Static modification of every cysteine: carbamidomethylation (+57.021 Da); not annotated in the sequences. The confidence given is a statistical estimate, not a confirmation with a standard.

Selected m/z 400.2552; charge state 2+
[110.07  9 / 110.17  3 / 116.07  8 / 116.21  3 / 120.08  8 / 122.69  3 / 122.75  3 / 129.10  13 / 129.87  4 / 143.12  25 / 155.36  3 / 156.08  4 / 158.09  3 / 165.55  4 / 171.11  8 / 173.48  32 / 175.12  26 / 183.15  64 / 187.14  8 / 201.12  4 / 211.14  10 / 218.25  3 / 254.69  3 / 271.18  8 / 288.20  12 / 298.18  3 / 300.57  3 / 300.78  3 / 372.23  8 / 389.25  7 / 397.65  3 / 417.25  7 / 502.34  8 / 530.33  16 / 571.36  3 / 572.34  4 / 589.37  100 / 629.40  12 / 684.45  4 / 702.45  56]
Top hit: PLSLTLR
Match confidence: 0.99
Also possible: -
Modified residues: none; Molecular formula: C36H66N10O10; Monoisotopic mass: 798.4963 Da; Precursor error: -0.6 ppm; Share of listed intensity explained: 63%; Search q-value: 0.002; Protein: ATP synthase subunit a (atpB, Q72DL1); Protein's organism: Nitratidesulfovibrio vulgaris; Neutral mass: 798.496 Da; Residues the ladder does not order: none
Annotated peaks:
175.12,y1
288.20,y2
389.25,y3
502.34,y4
589.37,y5
702.45,y6
211.14,b2
298.18,b3
158.09,y1-NH3
271.18,y2-NH3
372.23,y3-NH3
571.36,y5-H2O
572.34,y5-NH3
684.45,y6-H2O
183.15,a2
201.12,LS internal

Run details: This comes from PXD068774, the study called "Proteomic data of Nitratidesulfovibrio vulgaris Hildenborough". Origin (species): Nitratidesulfovibrio vulgaris str. Hildenborough. The digestion used trypsin. Spectra from Orbitrap Fusion, fragmentation method HCD.